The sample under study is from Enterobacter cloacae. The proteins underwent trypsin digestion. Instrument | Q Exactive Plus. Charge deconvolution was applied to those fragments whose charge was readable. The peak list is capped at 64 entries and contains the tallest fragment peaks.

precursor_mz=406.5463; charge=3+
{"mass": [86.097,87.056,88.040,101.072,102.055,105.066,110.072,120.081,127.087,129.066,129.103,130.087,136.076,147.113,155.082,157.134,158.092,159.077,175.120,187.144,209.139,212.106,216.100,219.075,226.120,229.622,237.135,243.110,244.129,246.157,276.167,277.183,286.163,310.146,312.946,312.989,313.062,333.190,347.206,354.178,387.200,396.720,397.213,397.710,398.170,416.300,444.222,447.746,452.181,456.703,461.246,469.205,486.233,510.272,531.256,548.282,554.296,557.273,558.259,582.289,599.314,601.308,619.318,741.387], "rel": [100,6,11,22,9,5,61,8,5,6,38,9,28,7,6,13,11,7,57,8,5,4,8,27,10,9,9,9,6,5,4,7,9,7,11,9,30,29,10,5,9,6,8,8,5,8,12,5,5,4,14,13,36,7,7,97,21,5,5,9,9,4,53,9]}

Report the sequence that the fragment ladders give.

Precursor m/z 406.5463, charge 3+, neutral mass 1216.617 Da.

y series read C-terminus first; origin at water plus a proton (19.018):
y1 175.120: +156.102 = R
y2 246.157: +71.037 = A
y3 333.190: +87.033 = S
y4 461.246: +128.056 = Q
y5 548.282: +87.036 = S
y6 619.318: +71.036 = A
Beyond the last y ion, up to the whole peptide (MH+): 598.31 = a gap of unknown composition

b ladder, starting at 1.007 for a proton, read from the N-terminus:
b2 244.129: +243.122 = a gap, perhaps D + K, or R + S
b4 486.233: +242.104 = a gap, perhaps N + Q
b5 599.314: +113.081 = L/I

The steps fix [243.122][242.104]LASQSAR, where a mass stands for residues that they leave open. Each L may be isoleucine.

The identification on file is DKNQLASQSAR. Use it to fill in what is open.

The gap of 243.122 is DK, calculated 243.122.
The gap of 242.104 is NQ, calculated 242.102.
Peptide mass: 1216.616 Da (calculated).

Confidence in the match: confident, 98%
Peak assignments: y1 +R (175.120) | y2 +A (246.157) | y3 +S (333.190) | y4 +Q (461.246) | y5 +S (548.282) | y6 +A (619.318) | b2 +DK (244.129) | b4 +NQ (486.233) | b5 +L (599.314) | y1-17 (158.092) | y4-17 (444.222) | y5-17 (531.256) | y6-18 (601.308) | b2-18 (226.120) | b4-17 (469.205) | b5-17 (582.289) | a1 (88.040) | int. AS (159.077) | int. SQ (216.100) | int. NQ (243.110) | imm. L/I (86.097) | imm. N (87.056) | imm. Q (101.072)